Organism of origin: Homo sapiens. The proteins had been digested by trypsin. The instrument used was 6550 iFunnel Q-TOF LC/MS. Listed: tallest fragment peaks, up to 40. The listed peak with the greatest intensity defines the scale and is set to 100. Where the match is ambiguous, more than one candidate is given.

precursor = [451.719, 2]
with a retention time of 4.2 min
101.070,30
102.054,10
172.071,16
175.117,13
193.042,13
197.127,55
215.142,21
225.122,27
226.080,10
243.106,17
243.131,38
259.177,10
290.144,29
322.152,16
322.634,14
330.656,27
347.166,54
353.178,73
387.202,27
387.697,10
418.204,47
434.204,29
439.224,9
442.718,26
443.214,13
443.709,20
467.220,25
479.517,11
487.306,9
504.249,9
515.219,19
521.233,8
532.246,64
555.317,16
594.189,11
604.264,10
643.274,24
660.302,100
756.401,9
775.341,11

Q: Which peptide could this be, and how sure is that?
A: ELQNAGDR
Confidence in the match: high, 99%

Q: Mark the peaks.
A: 101.070: Q immonium; 102.054: a1+; 175.117: y1+; 215.142: a2+; 225.122: b2-H2O+; 243.106: int. QN; 243.131: b2+; 290.144: y2+; 330.656: y6++; 347.166: y3+; 353.178: b3-H2O+; 387.202: y7++; 418.204: y4+; 442.718: p-H2O++; 467.220: b4-H2O+; 515.219: y5-NH3+; 532.246: y5+; 643.274: y6-NH3+; 660.302: y6+